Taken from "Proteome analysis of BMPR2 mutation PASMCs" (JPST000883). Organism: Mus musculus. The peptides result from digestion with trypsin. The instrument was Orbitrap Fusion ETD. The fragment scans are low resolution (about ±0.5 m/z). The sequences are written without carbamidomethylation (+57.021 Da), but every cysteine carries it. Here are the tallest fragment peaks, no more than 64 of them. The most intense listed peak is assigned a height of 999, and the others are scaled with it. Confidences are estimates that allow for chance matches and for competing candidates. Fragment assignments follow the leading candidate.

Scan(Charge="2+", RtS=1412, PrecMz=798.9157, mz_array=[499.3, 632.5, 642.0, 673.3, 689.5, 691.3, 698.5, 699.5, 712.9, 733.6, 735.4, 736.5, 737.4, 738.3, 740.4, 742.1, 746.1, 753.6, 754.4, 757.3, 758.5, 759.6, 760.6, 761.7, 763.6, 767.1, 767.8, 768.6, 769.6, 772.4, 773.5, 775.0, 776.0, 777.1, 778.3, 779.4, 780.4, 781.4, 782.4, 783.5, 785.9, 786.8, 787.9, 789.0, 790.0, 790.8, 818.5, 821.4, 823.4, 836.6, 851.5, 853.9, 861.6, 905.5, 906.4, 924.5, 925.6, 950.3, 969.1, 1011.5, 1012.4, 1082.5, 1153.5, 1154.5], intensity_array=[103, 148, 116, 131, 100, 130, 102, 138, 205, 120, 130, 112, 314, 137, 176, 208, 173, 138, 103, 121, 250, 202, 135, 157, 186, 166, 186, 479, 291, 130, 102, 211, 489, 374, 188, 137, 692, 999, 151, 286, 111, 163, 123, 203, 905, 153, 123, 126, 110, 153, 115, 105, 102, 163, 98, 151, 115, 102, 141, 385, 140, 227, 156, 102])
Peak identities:
| m/z | ion |
|---|---|
| 823.4 | y7 |
| 924.5 | y8 |
| 1011.5 | y9 |
| 1082.5 | y10 |
| 1153.5 | y11 |
| 673.3 | b7 |
| 757.3 | b8-NH3 |
| 790.0 | p-H2O²⁺ |
| 1012.4 | y9 13C |
| 1154.5 | y11 13C |
Best hit: LSDQAASTNSVFTKK
P(correct): 99%
Modifications: none | Monoisotopic mass: 1595.8155 Da | Precursor mass error: +0.8 ppm | Species: Mus musculus